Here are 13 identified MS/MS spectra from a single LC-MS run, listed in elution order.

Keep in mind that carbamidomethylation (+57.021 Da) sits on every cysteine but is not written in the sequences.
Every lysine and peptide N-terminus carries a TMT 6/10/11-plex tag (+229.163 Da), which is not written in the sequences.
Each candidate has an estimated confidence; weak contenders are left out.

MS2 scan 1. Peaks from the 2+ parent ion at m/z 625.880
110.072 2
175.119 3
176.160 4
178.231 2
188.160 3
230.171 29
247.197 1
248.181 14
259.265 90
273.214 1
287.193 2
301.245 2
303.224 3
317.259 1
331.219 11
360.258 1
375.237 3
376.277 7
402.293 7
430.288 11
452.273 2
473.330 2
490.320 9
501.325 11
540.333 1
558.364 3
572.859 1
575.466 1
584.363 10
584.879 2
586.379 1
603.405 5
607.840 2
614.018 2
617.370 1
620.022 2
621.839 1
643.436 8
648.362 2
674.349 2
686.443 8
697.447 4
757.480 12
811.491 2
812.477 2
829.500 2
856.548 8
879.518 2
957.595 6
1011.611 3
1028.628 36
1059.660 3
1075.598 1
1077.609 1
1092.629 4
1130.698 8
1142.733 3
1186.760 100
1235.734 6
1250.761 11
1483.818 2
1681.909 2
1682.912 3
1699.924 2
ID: TVAM[+15.9949]INK
Certainty: 90%
Other contenders: none in contention
Peak annotations:
230.17	intact tag
303.22	a1
331.22	b1
376.28	y1
402.29	a2
430.29	b2
473.33	a3
490.32	y2
501.33	b3
584.36	b4-64
586.38	y3-17
603.41	y3
617.37	prec-17(2+)
648.36	b4
686.44	y4-64
697.45	b5-64
757.48	y5-64
811.49	b6-64
856.55	y6-64
1250.76	prec

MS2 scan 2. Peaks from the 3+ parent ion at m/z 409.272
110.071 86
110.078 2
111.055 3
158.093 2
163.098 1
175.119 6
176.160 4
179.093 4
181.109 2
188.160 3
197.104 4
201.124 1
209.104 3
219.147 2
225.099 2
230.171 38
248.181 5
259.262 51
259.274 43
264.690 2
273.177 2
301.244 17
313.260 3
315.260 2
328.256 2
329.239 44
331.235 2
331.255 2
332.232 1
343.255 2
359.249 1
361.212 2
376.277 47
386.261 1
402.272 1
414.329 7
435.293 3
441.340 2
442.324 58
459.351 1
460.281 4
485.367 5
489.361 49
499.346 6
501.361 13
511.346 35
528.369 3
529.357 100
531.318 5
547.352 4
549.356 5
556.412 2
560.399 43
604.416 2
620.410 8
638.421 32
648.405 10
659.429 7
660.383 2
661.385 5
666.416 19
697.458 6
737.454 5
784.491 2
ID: VISHALK
Certainty: 99%
Other contenders: none in contention
Peak annotations:
110.07	Imm-H
181.11	internal HA-28
197.10	internal SH-28
201.12	internal IS
209.10	internal HA
225.10	internal SH
230.17	intact tag
301.24	a1
329.24	b1
359.25	y1-17
376.28	y1
414.33	a2
442.32	b2
489.36	y2
501.36	a3
511.35	b3-18
529.36	b3
560.40	y3
638.42	a4
648.41	b4-18
666.42	b4
697.46	y4
737.45	b5
784.49	y5

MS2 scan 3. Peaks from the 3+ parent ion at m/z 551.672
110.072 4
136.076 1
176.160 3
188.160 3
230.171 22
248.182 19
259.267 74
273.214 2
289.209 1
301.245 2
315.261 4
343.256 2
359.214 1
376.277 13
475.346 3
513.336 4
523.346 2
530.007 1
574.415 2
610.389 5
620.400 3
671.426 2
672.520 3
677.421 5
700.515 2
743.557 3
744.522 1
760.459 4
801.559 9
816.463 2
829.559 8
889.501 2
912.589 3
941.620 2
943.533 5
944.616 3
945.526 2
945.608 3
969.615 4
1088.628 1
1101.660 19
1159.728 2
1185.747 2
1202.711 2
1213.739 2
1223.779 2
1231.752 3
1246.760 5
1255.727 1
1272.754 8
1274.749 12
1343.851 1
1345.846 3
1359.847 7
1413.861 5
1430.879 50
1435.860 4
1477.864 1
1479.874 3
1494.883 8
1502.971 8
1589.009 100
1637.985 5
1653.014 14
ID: LKEM[+15.9949]GPFK
Certainty: 90%
Other contenders: none in contention
Peak annotations:
230.17	intact tag
315.26	a1
343.26	b1
376.28	y1
523.35	y2
620.40	y3
672.52	a2
677.42	y4
700.52	b2
760.46	y5-64
801.56	a3
829.56	b3
889.50	y6-64
969.62	b5-64
1213.74	b7-64
1246.76	y7-64
1653.01	prec

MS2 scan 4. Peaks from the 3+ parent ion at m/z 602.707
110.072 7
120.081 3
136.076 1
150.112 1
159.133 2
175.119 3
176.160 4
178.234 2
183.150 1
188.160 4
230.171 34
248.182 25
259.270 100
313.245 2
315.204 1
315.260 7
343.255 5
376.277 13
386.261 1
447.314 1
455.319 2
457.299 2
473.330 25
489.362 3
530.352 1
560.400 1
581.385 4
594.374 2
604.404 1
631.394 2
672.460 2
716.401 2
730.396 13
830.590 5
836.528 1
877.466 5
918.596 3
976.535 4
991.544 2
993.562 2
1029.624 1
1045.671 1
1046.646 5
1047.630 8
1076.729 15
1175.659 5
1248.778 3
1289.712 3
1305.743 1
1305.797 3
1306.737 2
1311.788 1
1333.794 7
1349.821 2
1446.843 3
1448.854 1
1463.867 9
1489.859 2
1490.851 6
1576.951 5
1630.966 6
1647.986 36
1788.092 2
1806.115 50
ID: INTGDFVKPK
Certainty: 99%
Other contenders: none in contention
Peak annotations:
120.08	Imm-F
230.17	intact tag
315.26	a1
343.26	b1
376.28	y1
455.32	y2-18
457.30	b2
473.33	y2
530.35	a3
604.40	internal FVK
730.40	b5
830.59	y3
877.47	b6
976.54	b7
1076.73	y5
1248.78	y7
1305.80	a8
1333.79	b8
1349.82	y8
1446.84	y9-17
1463.87	y9
1806.12	prec

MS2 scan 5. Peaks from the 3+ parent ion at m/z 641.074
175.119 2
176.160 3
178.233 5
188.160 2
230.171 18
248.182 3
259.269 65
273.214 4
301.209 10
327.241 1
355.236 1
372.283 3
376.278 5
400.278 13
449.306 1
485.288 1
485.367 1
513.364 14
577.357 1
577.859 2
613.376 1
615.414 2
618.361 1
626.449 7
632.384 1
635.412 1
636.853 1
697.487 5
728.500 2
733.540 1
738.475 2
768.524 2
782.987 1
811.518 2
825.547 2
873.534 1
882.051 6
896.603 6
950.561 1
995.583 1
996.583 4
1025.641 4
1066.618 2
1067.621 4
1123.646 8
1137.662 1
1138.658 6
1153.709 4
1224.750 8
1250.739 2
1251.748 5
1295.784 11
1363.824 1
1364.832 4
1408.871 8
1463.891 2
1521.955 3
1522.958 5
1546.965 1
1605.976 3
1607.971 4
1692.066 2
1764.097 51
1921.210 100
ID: AVIIAAGAEYKK
Certainty: 99%
Other contenders: none in contention
Peak annotations:
230.17	intact tag
273.21	a1
301.21	b1
372.28	a2
376.28	y1
400.28	b2
485.37	a3
513.36	b3
577.36	y6(2+)
626.45	b4
697.49	b5
733.54	y2
768.52	b6
825.55	b7
896.60	y3
1025.64	y4
1153.71	y6
1224.75	y7
1295.78	y8
1408.87	y9
1521.96	y10
1522.96	y10 iso1

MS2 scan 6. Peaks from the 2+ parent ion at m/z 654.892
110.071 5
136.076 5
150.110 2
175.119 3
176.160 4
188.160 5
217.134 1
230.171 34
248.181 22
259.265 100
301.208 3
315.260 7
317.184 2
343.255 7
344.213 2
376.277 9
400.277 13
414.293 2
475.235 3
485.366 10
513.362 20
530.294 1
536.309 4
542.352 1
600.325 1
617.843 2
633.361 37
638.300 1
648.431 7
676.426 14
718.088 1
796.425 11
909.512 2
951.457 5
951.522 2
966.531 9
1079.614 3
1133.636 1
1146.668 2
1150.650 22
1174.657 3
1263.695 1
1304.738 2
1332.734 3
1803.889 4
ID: LGLYPCK
Certainty: 99%
Other contenders: none in contention
Peak annotations:
136.08	Imm-Y
230.17	intact tag
315.26	a1
343.26	b1
376.28	y1
400.28	b2
485.37	a3
513.36	b3
536.31	y2
633.36	y3
648.43	a4
676.43	b4
796.43	y4
909.51	y5
966.53	y6

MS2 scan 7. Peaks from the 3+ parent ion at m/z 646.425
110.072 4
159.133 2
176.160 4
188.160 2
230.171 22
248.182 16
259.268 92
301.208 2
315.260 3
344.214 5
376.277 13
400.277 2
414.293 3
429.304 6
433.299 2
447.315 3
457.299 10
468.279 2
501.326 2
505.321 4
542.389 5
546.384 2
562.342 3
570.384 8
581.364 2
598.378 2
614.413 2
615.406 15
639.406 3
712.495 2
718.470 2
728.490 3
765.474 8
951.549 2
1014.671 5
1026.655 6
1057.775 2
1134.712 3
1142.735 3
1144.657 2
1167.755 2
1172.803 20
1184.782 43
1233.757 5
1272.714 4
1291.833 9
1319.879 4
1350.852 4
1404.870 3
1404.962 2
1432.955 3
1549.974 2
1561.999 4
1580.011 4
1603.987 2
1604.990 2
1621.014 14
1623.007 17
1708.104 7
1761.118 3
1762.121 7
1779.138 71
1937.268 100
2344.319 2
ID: KIKDFIEK
Certainty: 90%
Other contenders: none in contention
Peak annotations:
230.17	intact tag
376.28	y1
505.32	y2
765.47	y4
1057.78	b3
1172.80	b4
1319.88	b5
1350.85	y7
1404.96	a6
1432.96	b6
1562.00	b7
1937.27	prec

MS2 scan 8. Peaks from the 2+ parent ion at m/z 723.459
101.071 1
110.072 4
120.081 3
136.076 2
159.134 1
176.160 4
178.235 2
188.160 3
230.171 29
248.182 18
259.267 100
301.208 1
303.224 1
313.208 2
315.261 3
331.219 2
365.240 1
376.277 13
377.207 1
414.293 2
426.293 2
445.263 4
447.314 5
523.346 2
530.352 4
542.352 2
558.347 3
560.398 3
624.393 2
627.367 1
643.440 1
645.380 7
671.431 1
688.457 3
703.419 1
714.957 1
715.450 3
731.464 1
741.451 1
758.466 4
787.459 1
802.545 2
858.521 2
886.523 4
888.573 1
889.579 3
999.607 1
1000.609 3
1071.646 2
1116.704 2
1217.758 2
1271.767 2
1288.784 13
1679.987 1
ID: TNLSIQLAK
Certainty: 99%
Other contenders: none in contention
Peak annotations:
101.07	Imm-Q
230.17	intact tag
303.22	a1
331.22	b1
376.28	y1
445.26	b2
447.31	y2
530.35	a3
558.35	b3
560.40	y3
627.37	b4-18
645.38	b4
671.43	y4-17
688.46	y4
758.47	b5
886.52	b6
888.57	y6
999.61	b7

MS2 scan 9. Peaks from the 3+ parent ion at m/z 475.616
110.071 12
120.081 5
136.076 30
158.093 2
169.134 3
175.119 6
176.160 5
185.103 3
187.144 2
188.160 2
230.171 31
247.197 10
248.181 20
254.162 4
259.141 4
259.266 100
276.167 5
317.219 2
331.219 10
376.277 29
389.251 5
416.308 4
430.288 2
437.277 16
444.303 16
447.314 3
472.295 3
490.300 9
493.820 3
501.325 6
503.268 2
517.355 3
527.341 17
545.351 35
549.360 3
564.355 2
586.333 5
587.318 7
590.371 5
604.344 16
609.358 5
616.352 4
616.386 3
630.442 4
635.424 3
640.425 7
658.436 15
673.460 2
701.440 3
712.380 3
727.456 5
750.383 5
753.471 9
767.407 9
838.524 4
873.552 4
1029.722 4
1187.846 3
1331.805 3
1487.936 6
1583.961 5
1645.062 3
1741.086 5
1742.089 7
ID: TITLYNTLTR
Certainty: 99%
Other contenders: none in contention
Peak annotations:
136.08	Imm-Y
158.09	y1-17
175.12	y1
230.17	intact tag
259.14	y2-17
276.17	y2
331.22	b1
389.25	y3
416.31	a2
444.30	b2
490.30	y4
517.36	a3
527.34	b3-18
545.35	b3
586.33	y5-18
587.32	y5-17
604.34	y5
630.44	a4
640.43	b4-18
658.44	b4
750.38	y6-17
767.41	y6

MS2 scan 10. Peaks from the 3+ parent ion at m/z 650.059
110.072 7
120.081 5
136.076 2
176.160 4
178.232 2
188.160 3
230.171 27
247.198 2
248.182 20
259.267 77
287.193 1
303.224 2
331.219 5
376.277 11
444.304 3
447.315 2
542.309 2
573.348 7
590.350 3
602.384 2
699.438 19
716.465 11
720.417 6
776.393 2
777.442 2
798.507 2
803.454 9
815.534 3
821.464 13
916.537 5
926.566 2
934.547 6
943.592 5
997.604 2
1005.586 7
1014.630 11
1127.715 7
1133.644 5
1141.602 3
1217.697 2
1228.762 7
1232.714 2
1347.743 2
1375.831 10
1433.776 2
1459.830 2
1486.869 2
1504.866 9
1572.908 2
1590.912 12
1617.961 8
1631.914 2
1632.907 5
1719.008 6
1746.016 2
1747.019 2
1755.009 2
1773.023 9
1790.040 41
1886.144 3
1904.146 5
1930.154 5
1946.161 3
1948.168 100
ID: TIEFTIAQVPSRK
Certainty: 99%
Other contenders: none in contention
Peak annotations:
120.08	Imm-F
230.17	intact tag
303.22	a1
331.22	b1
376.28	y1
444.30	b2
573.35	b3
602.38	y3-17
699.44	y4-17
716.47	y4
720.42	b4
798.51	y5-17
803.45	b5-18
815.53	y5
821.46	b5
916.54	b6-18
926.57	y6-17
934.55	b6
943.59	y6
997.60	y7-17
1005.59	b7
1014.63	y7
1127.72	y8
1133.64	b8
1228.76	y9
1232.71	b9
1375.83	y10
1486.87	y11-18
1504.87	y11
1572.91	b12
1617.96	y12
1948.17	prec

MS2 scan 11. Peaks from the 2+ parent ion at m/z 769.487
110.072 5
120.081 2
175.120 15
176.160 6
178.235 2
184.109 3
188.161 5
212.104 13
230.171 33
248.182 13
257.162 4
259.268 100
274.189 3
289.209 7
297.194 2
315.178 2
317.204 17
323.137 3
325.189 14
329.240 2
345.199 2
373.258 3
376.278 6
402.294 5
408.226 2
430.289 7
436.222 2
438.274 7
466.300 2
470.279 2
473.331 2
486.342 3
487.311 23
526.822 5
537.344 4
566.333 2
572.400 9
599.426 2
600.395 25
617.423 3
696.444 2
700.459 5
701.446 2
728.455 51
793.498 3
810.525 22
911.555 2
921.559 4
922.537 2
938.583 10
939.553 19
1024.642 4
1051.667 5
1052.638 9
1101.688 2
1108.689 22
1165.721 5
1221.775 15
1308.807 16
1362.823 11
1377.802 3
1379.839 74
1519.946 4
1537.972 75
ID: SLGIQPNIIVVR
Certainty: 99%
Other contenders: none in contention
Peak annotations:
175.12	y1
230.17	intact tag
257.16	y2-17
274.19	y2
289.21	a1
317.20	b1
325.19	internal PNI
373.26	y3
402.29	a2
430.29	b2
438.27	internal PNII
486.34	y4
487.31	b3
537.34	internal PNIIV
572.40	a4
599.43	y5
600.40	b4
696.44	y6-17
700.46	a5
728.46	b5
793.50	y7-17
810.53	y7
911.56	a7
921.56	y8-17
938.58	y8
939.55	b7
1024.64	a8
1051.67	y9
1052.64	b8
1108.69	y10
1165.72	b9
1221.78	y11
1537.97	prec

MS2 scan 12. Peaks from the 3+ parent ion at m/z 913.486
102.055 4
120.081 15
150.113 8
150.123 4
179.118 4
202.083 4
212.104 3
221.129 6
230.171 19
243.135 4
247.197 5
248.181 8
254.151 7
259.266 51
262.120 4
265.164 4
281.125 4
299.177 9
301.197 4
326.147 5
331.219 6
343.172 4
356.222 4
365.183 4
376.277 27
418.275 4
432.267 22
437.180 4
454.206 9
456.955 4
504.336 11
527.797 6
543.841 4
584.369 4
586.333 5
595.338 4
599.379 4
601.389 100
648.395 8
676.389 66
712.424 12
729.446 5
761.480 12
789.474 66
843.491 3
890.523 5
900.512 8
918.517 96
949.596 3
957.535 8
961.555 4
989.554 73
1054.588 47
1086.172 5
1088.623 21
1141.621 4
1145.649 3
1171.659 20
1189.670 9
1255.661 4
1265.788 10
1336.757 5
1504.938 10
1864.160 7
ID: TTPFIEAVTFFNSPGGNQPQK
Certainty: 99%
Other contenders: none in contention
Peak annotations:
102.06	Imm-E
120.08	Imm-F
202.08	internal NS
212.10	internal PGG
230.17	intact tag
243.14	internal IE
262.12	internal FN
301.20	y3(2+)
326.15	internal PGGN
331.22	b1
376.28	y1
432.27	b2
454.21	internal PGGNQ
504.34	y2
527.80	y8(2+)
601.39	y3
648.40	a4
676.39	b4
712.42	y4-17
729.45	y4
761.48	a5
789.47	b5
843.49	y5
890.52	a6
900.51	y6
918.52	b6
957.54	y7
961.56	a7
989.55	b7
1054.59	y8
1088.62	b8
1141.62	y9
1171.66	b9-18
1189.67	b9
1255.66	y10

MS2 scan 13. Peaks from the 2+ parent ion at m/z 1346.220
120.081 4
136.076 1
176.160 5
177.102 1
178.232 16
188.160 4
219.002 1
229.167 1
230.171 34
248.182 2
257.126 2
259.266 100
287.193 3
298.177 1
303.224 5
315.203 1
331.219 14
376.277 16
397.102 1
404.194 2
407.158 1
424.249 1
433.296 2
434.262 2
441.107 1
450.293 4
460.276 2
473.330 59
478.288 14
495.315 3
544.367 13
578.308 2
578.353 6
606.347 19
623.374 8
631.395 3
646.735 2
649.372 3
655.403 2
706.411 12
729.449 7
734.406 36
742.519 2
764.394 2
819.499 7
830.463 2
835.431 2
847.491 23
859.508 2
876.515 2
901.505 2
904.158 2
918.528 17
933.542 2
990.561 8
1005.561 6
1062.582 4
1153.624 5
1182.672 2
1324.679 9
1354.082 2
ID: TFQQLASGFDTIYGGFGQAPK
Certainty: 90%
Other contenders: none in contention
Peak annotations:
120.08	Imm-F
136.08	Imm-Y
230.17	intact tag
257.13	internal QQ
303.22	a1
331.22	b1
376.28	y1
404.19	internal FQQ
407.16	internal SGFD
450.29	a2
460.28	b2-18
473.33	y2
478.29	b2
544.37	y3
578.35	a3
606.35	b3
655.40	y4-17
706.41	a4
729.45	y5
734.41	b4
819.50	a5
830.46	b5-17
835.43	y14-17(2+)
847.49	b5
876.52	y6
901.51	b6-17
918.53	b6
933.54	y7
990.56	y8
1005.56	b7
1062.58	b8
1153.62	y9
1324.68	b10

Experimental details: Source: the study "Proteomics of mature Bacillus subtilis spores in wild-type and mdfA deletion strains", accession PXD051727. The biological source of the sample is Bacillus subtilis PY79. Experimental condition: strain: PY79; material: mature spores; extract: high pH reversed-phase peptide fraction; fraction: 7. Digest: trypsin. Spectrometer: Orbitrap Fusion.